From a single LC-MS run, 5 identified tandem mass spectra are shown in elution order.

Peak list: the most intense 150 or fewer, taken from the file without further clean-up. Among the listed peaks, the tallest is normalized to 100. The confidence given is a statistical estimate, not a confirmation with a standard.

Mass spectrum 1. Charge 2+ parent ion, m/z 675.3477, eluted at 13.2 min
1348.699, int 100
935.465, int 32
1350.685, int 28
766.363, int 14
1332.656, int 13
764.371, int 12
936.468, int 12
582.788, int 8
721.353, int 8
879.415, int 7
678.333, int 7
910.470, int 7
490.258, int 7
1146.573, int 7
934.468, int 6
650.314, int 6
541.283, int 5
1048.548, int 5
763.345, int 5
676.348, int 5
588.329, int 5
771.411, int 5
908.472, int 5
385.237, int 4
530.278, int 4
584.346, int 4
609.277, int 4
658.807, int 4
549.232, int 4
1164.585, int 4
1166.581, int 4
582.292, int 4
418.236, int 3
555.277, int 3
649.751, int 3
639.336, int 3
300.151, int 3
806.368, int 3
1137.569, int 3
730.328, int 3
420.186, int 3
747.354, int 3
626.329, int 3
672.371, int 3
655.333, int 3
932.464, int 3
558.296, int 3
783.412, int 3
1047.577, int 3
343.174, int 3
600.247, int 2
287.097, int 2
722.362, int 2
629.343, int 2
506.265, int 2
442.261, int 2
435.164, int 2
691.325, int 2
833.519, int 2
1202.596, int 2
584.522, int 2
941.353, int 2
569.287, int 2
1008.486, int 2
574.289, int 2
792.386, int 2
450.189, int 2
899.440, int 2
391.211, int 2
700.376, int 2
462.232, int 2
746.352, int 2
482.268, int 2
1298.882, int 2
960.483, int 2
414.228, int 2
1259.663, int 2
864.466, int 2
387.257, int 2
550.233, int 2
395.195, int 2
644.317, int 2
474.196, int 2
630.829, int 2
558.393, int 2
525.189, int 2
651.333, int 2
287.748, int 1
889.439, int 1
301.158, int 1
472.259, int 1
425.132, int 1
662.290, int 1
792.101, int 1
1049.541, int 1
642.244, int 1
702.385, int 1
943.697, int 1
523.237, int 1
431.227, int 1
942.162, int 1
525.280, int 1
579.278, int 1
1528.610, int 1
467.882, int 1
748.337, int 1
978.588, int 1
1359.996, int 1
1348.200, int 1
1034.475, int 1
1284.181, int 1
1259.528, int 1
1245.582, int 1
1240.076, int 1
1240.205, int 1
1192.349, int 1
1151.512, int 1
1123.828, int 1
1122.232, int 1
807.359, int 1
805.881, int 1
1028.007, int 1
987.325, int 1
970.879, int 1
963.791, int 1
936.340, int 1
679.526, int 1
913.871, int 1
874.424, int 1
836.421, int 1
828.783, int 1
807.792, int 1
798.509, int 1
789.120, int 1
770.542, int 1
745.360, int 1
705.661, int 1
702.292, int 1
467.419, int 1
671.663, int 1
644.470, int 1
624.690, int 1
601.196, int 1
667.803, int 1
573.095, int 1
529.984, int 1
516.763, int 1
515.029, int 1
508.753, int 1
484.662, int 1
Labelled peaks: b3 at 300.151, y10 2+ at 490.258, y5-NH3 at 541.283, y5 at 558.296, y12-H2O 2+ at 574.289, b6 at 579.278, y6 at 629.343, y13-H2O 2+ at 630.829, b7 at 650.314, y7 at 700.376, b8 at 721.353, b8 iso1 at 722.362, y8 at 771.411, b9 at 792.386, b10 at 889.439, y9 at 908.472, b11 at 960.483, b12 at 1146.573
Ranking:
  ALDAAHAAAPAWGK (confidence 90%)

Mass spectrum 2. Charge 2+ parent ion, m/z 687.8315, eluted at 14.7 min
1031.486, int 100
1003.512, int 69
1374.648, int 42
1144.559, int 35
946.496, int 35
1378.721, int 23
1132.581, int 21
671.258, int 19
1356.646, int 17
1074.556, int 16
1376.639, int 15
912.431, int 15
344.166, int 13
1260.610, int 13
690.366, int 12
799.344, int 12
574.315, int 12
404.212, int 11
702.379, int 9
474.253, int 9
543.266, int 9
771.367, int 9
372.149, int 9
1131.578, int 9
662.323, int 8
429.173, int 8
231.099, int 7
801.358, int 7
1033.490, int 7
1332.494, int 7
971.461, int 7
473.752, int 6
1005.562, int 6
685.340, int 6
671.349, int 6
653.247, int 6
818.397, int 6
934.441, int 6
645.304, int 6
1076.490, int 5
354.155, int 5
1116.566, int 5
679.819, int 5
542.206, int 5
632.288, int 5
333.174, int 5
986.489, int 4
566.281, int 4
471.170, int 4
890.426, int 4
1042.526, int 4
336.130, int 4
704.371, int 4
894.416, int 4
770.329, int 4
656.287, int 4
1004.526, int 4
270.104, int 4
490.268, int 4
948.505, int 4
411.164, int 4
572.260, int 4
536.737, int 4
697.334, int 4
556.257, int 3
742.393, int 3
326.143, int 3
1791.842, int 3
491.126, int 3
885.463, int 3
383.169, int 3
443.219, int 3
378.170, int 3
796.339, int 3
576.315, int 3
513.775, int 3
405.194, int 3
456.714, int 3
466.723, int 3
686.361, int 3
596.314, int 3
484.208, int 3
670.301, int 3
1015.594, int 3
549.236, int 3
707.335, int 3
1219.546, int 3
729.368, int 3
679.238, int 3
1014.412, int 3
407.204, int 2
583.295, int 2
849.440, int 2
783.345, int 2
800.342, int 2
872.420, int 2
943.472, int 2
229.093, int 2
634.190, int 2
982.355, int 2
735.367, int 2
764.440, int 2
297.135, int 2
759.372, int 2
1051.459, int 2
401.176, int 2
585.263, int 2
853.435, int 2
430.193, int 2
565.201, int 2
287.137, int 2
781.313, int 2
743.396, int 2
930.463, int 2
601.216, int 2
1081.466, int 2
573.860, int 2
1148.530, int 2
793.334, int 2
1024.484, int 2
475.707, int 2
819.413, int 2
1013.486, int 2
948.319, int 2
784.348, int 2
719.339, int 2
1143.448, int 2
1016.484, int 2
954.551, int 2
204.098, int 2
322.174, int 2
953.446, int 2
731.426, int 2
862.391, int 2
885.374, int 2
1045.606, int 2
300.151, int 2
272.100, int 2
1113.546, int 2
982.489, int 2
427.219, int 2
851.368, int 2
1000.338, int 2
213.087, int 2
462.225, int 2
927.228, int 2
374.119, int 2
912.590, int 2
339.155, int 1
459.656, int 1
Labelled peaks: y3 at 333.174, b5 at 372.149, a6 at 401.176, y4 at 404.212, b6-H2O at 411.164, b6 at 429.173, y9 2+ at 473.752, y12 2+ at 566.281, y6 at 574.315, y7-NH3 at 685.340, y7 at 702.379, b9-H2O at 783.345, b9-H2O iso1 at 784.348, b9 at 801.358, y8 at 849.440, y9 at 946.496, b11-H2O at 953.446, b11 at 971.461, y10-NH3 at 986.489, y10 at 1003.512, b12-H2O at 1024.484, y11 at 1074.556, b13 at 1113.546, y12 at 1131.578, y13 at 1260.610
Ranking:
  GGEGAGPFQAVAADK (confidence 99%)

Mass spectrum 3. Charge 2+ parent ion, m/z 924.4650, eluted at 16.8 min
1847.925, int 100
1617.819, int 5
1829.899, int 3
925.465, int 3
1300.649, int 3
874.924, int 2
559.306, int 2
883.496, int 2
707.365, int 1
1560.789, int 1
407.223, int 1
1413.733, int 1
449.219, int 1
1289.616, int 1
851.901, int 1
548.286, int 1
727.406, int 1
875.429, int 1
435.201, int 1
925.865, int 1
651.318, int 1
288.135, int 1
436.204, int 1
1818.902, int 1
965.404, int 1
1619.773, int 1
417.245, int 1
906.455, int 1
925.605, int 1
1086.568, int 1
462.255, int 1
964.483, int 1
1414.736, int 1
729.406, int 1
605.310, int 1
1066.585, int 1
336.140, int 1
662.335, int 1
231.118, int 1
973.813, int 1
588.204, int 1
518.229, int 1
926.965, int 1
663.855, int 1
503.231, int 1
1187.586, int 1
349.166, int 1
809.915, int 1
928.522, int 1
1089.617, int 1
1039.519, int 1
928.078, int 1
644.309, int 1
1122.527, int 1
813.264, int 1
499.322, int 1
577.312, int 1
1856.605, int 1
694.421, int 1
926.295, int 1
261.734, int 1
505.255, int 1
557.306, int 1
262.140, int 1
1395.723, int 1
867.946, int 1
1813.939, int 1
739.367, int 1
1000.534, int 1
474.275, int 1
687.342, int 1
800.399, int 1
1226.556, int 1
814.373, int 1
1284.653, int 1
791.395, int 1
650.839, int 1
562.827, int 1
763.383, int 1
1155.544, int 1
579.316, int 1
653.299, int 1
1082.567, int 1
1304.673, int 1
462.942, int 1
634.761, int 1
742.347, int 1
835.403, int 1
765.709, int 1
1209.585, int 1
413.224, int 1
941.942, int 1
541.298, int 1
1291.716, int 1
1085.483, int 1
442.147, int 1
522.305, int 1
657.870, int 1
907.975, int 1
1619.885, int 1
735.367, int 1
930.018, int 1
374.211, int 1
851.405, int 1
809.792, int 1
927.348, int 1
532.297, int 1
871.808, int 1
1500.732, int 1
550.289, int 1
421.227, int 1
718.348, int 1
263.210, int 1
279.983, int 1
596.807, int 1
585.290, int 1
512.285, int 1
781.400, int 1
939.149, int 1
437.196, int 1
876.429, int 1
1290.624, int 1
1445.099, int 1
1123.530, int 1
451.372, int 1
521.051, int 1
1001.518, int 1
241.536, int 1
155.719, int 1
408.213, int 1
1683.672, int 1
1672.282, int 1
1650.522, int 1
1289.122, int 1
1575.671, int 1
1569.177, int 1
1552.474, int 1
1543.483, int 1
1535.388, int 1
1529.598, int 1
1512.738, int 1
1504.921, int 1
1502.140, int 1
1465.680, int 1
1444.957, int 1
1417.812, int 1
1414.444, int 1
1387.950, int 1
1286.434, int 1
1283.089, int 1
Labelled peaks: b2 at 231.118, y2 at 262.140, b3 at 288.135, y3 at 349.166, b4 at 435.201, y4 at 462.255, y5-H2O at 541.298, b5 at 548.286, y5 at 559.306, a6 at 577.312, y11-NH3 2+ at 585.290, b6 at 605.310, b7-H2O at 644.309, b7 at 662.335, y14 2+ at 707.365, y7 at 727.406, b8 at 763.383, y16-H2O 2+ at 800.399, b17 2+ at 851.405, y17 2+ at 874.924, y17 2+ iso1 at 875.429, y8 at 883.496, b13 at 1289.616, b13 iso1 at 1290.624, y13 at 1300.649, y14-H2O at 1395.723, y14 at 1413.733, y14 iso1 at 1414.736, y15 at 1560.789, y16 at 1617.819, p at 1847.925
Ranking:
  VMGFIGGTSDRPAPISDK (confidence 90%)

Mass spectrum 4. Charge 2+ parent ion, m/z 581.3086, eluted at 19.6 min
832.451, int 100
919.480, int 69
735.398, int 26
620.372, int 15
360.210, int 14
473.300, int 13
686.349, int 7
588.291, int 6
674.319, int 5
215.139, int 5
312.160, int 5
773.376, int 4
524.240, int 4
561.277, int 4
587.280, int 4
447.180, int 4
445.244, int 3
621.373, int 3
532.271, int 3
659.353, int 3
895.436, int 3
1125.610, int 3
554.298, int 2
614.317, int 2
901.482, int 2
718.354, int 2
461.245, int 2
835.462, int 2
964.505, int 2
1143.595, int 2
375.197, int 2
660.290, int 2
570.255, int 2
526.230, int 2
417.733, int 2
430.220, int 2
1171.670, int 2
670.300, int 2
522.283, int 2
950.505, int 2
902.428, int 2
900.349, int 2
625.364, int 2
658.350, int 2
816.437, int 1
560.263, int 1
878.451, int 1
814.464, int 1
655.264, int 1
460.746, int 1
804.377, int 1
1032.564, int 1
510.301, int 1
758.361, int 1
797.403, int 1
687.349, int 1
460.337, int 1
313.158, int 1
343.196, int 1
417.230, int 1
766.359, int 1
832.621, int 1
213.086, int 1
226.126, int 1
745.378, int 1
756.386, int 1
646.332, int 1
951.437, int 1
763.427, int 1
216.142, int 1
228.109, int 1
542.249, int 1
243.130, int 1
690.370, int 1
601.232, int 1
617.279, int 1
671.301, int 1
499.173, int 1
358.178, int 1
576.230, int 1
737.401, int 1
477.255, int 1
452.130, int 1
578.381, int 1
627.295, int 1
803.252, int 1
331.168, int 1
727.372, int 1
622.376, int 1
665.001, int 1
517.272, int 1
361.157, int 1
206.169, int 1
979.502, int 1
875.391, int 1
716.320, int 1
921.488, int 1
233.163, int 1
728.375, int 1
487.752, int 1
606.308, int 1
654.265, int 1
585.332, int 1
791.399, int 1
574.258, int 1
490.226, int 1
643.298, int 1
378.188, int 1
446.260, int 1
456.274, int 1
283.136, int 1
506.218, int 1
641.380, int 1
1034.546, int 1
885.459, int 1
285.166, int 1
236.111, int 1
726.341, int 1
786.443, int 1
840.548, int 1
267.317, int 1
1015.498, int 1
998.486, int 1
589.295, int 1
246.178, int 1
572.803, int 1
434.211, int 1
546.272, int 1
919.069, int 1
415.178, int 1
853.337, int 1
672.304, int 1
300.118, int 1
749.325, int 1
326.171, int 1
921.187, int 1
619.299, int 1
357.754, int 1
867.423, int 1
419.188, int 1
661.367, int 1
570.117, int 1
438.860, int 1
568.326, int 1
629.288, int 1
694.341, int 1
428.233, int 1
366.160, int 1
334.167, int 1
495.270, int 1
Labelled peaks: int PD at 213.086, a2 at 215.139, a2 iso1 at 216.142, b2 at 243.130, y2 at 246.178, int SPD at 300.118, y3-NH3 at 343.196, int FIN at 375.197, y4-NH3 at 456.274, y4 at 473.300, int DFIN at 490.226, int PDFIN at 587.280, y5 at 620.372, y5 iso1 at 621.373, y5 iso2 at 622.376, int PDFINV at 686.349, int PDFINV iso1 at 687.349, y6 at 735.398, y7 at 832.451, y8 at 919.480, b9 at 1015.498, y9 at 1032.564
Ranking:
  EISPDFINVK (confidence 99%)

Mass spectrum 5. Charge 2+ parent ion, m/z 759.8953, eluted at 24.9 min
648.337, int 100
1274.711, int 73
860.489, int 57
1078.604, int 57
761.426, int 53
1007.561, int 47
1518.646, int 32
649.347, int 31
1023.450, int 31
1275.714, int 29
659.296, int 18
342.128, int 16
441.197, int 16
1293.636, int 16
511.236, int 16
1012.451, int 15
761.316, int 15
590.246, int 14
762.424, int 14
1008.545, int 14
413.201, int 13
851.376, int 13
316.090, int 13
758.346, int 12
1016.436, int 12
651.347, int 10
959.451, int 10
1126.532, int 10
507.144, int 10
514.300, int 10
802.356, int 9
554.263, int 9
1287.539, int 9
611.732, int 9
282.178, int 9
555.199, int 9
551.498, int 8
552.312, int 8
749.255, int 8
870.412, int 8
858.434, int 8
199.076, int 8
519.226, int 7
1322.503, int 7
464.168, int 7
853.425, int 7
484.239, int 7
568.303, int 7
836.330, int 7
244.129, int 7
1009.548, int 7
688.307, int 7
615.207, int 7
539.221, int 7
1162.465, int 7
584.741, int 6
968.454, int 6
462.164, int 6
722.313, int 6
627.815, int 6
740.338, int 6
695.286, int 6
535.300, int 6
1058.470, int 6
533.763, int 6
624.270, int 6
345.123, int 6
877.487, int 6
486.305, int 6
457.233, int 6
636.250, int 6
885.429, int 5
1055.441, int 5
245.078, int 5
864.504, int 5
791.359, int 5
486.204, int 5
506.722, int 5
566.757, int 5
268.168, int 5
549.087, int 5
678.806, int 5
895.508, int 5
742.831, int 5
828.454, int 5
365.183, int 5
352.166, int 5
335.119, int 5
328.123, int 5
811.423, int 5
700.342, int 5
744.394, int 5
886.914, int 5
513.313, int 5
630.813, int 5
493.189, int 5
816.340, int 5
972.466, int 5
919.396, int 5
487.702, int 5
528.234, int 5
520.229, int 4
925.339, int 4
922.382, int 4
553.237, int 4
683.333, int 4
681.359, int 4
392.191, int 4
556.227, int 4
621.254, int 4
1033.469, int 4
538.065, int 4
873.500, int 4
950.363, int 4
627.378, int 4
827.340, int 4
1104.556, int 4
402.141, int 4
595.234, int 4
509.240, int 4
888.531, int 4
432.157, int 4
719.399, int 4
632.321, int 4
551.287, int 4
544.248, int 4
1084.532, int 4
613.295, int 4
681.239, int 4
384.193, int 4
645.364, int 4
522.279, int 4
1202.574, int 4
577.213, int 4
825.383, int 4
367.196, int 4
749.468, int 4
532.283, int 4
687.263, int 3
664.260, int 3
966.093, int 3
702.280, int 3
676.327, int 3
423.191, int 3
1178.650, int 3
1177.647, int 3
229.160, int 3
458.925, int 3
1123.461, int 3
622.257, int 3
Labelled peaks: b2 at 245.078, b3 at 342.128, a4 at 413.201, b4-H2O at 423.191, b4 at 441.197, int PVAFV at 514.300, y5 at 551.287, int PVAFVL at 627.378, y6 at 648.337, b6 at 659.296, y7-NH3 at 744.394, b8-H2O at 853.425, y8 at 860.489, y9 at 1007.561, y10 at 1078.604, y11 at 1177.647, y11 iso1 at 1178.650, y12 at 1274.711, y12 iso1 at 1275.714
Ranking:
  DEPVAFVLPGTAFR (confidence 90%)

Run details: Proteolysis: trypsin. The instrument used was timsTOF Pro.